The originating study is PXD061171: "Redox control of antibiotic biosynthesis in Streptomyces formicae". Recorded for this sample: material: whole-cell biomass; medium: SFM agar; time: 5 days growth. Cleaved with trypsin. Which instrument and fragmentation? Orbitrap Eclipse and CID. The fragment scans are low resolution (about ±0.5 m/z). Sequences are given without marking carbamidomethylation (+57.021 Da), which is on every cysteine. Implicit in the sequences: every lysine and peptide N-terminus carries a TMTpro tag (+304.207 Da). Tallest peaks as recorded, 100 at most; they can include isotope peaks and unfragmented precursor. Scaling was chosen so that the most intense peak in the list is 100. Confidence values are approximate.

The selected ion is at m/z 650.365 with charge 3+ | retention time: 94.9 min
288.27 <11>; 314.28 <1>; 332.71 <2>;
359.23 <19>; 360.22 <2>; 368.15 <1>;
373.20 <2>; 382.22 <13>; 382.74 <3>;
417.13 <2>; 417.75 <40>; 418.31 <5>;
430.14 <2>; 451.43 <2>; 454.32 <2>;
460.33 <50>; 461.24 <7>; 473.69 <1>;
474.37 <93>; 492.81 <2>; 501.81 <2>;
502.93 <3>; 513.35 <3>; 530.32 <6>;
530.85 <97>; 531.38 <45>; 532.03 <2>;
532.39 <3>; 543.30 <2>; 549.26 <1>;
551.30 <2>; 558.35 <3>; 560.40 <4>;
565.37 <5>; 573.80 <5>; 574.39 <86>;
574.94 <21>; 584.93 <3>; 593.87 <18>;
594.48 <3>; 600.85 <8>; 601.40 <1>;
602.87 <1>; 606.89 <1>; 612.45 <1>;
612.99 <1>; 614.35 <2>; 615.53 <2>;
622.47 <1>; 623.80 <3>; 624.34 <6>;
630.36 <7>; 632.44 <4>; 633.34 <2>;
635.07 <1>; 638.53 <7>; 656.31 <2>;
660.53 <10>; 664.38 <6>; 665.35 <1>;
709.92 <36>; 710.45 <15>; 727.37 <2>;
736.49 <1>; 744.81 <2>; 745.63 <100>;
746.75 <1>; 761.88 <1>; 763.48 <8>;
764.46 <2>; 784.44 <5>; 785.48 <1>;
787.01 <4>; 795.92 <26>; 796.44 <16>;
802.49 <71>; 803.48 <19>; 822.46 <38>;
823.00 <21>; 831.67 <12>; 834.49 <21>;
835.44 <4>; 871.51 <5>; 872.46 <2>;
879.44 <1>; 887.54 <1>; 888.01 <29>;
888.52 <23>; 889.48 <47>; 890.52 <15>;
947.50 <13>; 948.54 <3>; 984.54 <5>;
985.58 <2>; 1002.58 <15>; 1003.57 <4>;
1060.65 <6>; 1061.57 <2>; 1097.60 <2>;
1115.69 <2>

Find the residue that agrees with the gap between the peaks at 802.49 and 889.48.
The distance between the peaks is 86.99, which fits the residue mass of serine (S), 87.03.

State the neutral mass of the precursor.
With 1.00728 as the proton mass, (m/z − 1.00728) × 3 = 1948.073 Da.

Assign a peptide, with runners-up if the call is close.
ACGAVALLSGDVATALR, 0.99

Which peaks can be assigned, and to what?
* 745.63 = b13++
* 530.85 = b8++
* 474.37 = b7++
* 574.39 = b9++
* 802.49 = y8
* 460.33 = y4
* 889.48 = y9
* 531.38 = y5
* 417.75 = b6++
* 822.46 = b15-H2O++
* 709.92 = b12++
* 888.01 = b16++
* 795.92 = b14++
* 834.49 = b6
* 359.23 = y3
* 803.48 = y8 M+1
* 593.87 = y12++ or b10-H2O++
* 890.52 = y9 M+1
* 1002.58 = y10
* 947.50 = b7
* 382.22 = b5++
* 831.67 = b15++
* 288.27 = y2
* 660.53 = b11++
* 763.48 = b5
* 630.36 = y6
* 461.24 = y4 M+1
* 664.38 = b4
* 1060.65 = b8
* 871.51 = y9-H2O
* 984.54 = y10-H2O
* 784.44 = y8-H2O
* 835.44 = b6 M+1
* 1003.57 = y10 M+1
* 948.54 = b7 M+1
* 513.35 = y5-H2O
* 558.35 = y11++
* 501.81 = y10++
* 1061.57 = b8 M+1
* 764.46 = b5 M+1
* 872.46 = y9-H2O M+1
* 360.22 = y3 M+1
* 985.58 = y10-H2O M+1
* 785.48 = y8-H2O M+1
* 665.35 = b4 M+1

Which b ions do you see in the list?
b4, b5, b6, b7, b8, b9, b11, b12, b13, b14, b15 and b16.